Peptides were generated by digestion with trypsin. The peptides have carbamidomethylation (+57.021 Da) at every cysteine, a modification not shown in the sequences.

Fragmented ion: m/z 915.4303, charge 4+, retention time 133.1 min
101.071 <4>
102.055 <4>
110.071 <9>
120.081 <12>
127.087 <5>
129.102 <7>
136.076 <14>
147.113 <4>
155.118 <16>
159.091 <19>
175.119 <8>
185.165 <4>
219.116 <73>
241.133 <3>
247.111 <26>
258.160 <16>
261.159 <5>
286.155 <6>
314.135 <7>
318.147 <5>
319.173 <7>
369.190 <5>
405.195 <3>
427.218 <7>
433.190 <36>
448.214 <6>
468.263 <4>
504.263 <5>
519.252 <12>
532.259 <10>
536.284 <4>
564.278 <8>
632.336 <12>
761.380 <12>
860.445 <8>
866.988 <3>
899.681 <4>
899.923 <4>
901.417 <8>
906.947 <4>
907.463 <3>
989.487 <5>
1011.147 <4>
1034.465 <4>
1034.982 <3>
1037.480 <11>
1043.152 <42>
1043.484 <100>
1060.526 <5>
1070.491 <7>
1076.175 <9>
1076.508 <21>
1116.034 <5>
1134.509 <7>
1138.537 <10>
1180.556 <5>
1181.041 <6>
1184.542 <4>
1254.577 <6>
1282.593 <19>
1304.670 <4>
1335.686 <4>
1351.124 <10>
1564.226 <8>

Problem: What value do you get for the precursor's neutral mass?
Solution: It is 3657.692 Da, since (m/z − 1.00728) × 4 gives that value.

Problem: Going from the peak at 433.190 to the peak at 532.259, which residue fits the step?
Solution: For a gap of 99.069, the match is valine (V), with residue mass 99.068.

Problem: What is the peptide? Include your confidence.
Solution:
1. M(+15.99)VWVPSELHGFEAAALRDEGEEEAEVELAESGR (prob. 0.99)

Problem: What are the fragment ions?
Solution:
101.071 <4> none
102.055 <4> immonium E
110.071 <9> immonium H
120.081 <12> immonium F
127.087 <5> none
129.102 <7> none
136.076 <14> none
147.113 <4> none
155.118 <16> none
159.091 <19> immonium W
175.119 <8> y1
185.165 <4> none
219.116 <73> a2
241.133 <3> none
247.111 <26> b2
258.160 <16> int(VW-28)
261.159 <5> none
286.155 <6> int(VW)
314.135 <7> int(PSE)
318.147 <5> none
319.173 <7> y3
369.190 <5> b3-64
405.195 <3> a3
427.218 <7> int(PSEL)
433.190 <36> b3
448.214 <6> y4
468.263 <4> b4-64
504.263 <5> a4
519.252 <12> y5
532.259 <10> b4
536.284 <4> none
564.278 <8> int(PSELH)
632.336 <12> y6
761.380 <12> y7
860.445 <8> y8
866.988 <3> none
899.681 <4> none
899.923 <4> none
901.417 <8> none
906.947 <4> none
907.463 <3> none
989.487 <5> y9
1011.147 <4> none
1034.465 <4> none
1034.982 <3> none
1037.480 <11> none
1043.152 <42> y29(3+)
1043.484 <100> y29(3+) 13C
1060.526 <5> y10
1070.491 <7> none
1076.175 <9> y30(3+)
1076.508 <21> y30(3+) 13C
1116.034 <5> none
1134.509 <7> none
1138.537 <10> none
1180.556 <5> none
1181.041 <6> none
1184.542 <4> none
1254.577 <6> none
1282.593 <19> y24(2+)
1304.670 <4> none
1335.686 <4> none
1351.124 <10> y25(2+)
1564.226 <8> y29(2+)